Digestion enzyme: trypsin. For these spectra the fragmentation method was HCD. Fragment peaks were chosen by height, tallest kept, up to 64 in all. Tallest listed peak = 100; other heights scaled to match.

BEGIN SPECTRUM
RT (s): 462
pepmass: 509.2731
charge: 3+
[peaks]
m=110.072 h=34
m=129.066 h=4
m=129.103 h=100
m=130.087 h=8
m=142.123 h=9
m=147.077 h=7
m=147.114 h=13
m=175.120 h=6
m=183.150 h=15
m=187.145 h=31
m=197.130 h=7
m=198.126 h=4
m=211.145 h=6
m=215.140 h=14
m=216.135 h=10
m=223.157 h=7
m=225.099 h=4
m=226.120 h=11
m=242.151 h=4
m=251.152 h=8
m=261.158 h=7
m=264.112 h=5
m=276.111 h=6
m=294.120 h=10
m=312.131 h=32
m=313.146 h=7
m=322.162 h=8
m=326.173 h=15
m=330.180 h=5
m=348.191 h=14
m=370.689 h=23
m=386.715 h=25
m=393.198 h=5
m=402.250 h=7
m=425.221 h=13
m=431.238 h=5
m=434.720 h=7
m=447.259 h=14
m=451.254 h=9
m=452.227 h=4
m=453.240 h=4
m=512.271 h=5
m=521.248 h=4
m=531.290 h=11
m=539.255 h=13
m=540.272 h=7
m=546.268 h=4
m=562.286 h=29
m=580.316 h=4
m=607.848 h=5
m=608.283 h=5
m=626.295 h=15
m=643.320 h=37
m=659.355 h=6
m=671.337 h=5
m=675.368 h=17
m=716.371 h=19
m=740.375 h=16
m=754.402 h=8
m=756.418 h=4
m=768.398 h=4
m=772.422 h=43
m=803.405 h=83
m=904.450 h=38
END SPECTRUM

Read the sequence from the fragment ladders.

Precursor (3+) at m/z 509.2731: neutral mass 1524.797 Da.

y series, read from the C-terminus, beginning at water plus a proton (19.018):
y1 147.114: +128.096 = K
y2 261.158: +114.044 = N
y3 348.191: +87.033 = S
y4 447.259: +99.068 = V
y5 562.286: +115.027 = D
y6 675.368: +113.082 = L/I
y7 772.422: +97.054 = P
From the final y ion to the full peptide (MH+): 753.38 = an unread stretch

b ions read from the N-terminal end; the starting point is a proton (1.007):
b 312.131: +311.124 = an unread stretch
b 425.221: +113.090 = L/I
b 539.255: +114.034 = N
b 626.295: +87.040 = S

Across the two ladders, b 626.295 to the complement of y 772.422: 128.10 = K

Together the steps give {311.124}LNSKPLDVSNK, with each open stretch written as its mass. Each L may be isoleucine.

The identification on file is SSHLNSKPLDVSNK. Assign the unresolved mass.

SSH weighs 311.123, for the gap of 311.124.
Whole peptide: calculated 1524.790 Da, measured 1524.797.

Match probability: 99%
Labelled peaks:
* 110.072 = imm. H
* 129.103 = y1-H2O
* 130.087 = y1-NH3
* 147.077 = a2
* 147.114 = y1
* 261.158 = y2
* 294.120 = b3-H2O
* 312.131 = b3
* 326.173 = internal-PLD
* 330.180 = y3-H2O
* 348.191 = y3
* 386.715 = y7++
* 425.221 = b4
* 447.259 = y4
* 451.254 = y12+++
* 452.227 = internal-SHLN
* 512.271 = internal-PLDVS
* 521.248 = b5-H2O
* 539.255 = b5
* 540.272 = b10++
* 562.286 = y5
* 607.848 = y11++
* 608.283 = b6-H2O
* 626.295 = b6
* 675.368 = y6
* 754.402 = y7-H2O
* 772.422 = y7